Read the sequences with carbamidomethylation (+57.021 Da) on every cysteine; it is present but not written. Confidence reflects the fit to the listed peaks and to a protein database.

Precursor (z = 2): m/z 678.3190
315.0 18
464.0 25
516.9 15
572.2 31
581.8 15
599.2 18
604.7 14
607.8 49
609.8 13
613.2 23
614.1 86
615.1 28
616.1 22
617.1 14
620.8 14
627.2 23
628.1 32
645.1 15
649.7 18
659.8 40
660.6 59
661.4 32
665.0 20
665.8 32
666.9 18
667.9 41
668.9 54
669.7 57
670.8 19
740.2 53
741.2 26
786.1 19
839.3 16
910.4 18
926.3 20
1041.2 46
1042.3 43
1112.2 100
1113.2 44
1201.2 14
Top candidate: NEADSVIYSTEK, confident, 99%
PTMs: none | Calculated mass: 1354.6252 Da | Share of listed intensity explained: 39% | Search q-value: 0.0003 | Neutral mass: 1354.623 Da | Order not fixed by the main ion series: N1-E2, S9-K12
Peak identities: {"b3+": 315.0, "y4+": 464.0, "b5+": 516.9, "b6-NH3+": 599.2, "b6+": 616.1, "y5+": 627.2, "precursor-H2O++": 668.9, "y6+": 740.2, "y6+ iso1": 741.2, "y7+": 839.3, "y8+": 926.3, "y9+": 1041.2, "y10+": 1112.2, "y10+ iso1": 1113.2}

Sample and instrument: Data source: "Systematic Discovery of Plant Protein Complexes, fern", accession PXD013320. The sample comes from Ceratopteris richardii. The sample: run type: fraction series; material: frond extract; extract: native extract, size exclusion chromatography. Proteins were subjected to digestion with trypsin. Which instrument? Orbitrap Fusion. The fragment scans are low resolution (about ±0.5 m/z).